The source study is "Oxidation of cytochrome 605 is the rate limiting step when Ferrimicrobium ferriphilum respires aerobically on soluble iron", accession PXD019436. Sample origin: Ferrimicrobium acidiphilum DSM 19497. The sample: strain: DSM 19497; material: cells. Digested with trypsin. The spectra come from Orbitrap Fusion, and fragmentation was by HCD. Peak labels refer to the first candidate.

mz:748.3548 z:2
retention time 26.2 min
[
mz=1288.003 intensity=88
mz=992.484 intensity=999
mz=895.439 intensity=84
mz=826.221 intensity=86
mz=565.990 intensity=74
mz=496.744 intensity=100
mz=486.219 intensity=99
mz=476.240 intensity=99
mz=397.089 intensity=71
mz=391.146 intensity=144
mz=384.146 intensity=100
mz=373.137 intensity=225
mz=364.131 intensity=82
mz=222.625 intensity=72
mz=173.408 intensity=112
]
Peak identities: 373.14 -> b4-H2O; 391.15 -> b4; 486.22 -> b5-H2O; 496.74 -> y9^2+; 895.44 -> y8; 992.48 -> y9
What it could be: {"SSDTIPGNESAVYR": "60%"}
Measured neutral mass: 1494.695 Da